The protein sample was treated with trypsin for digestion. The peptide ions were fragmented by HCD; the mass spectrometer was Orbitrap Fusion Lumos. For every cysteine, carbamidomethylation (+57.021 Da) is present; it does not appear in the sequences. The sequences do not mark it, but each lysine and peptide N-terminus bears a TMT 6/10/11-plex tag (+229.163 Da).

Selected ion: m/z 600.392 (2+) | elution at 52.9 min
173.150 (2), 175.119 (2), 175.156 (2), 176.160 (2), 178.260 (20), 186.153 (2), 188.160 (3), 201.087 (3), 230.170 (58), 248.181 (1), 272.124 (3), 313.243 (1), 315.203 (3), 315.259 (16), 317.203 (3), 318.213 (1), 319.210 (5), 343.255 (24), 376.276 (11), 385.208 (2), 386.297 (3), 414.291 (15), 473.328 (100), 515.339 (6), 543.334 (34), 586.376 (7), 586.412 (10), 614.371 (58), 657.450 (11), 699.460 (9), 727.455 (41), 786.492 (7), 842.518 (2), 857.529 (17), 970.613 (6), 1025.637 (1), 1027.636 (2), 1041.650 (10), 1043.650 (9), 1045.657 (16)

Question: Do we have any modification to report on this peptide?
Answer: No, nothing to report.

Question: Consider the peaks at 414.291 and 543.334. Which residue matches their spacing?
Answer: A gap of 129.043 fits glutamate (E), residue mass 129.043.

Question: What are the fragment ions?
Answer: int. AE at 201.087 | cleaved tag at 230.170 | int. AEA at 272.124 | a1 at 315.259 | b1 at 343.255 | y1 at 376.276 | int. AEAL at 385.208 | a2 at 386.297 | b2 at 414.291 | y2 at 473.328 | a3 at 515.339 | b3 at 543.334 | a4 at 586.376 | y3 at 586.412 | b4 at 614.371 | y4 at 657.450 | a5 at 699.460 | b5 at 727.455 | y5 at 786.492 | y6 at 857.529

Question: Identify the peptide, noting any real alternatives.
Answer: LAEALPK
Probability: 99%
Not ruled out: none close

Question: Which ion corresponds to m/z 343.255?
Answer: At m/z 343.255 the ion is b1, which denotes the first residue (L), charge 1+.